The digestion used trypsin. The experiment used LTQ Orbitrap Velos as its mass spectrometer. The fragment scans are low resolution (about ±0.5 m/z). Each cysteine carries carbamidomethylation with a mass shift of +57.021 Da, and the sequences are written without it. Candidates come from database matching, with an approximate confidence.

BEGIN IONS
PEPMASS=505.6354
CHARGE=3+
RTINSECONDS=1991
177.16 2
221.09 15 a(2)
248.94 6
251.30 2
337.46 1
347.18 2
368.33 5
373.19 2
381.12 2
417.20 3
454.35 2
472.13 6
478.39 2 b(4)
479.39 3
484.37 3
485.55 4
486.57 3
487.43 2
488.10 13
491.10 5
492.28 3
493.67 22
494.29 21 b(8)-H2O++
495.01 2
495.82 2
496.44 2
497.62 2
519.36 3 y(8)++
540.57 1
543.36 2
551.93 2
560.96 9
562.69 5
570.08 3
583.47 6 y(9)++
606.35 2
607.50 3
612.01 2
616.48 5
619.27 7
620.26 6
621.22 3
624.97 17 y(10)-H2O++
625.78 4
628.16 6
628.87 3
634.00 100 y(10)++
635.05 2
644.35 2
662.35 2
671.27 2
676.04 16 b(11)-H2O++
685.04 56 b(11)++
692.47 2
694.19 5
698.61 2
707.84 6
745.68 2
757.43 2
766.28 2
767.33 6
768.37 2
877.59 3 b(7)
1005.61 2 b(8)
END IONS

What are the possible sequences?
TFTKWVNKHLIK [confident]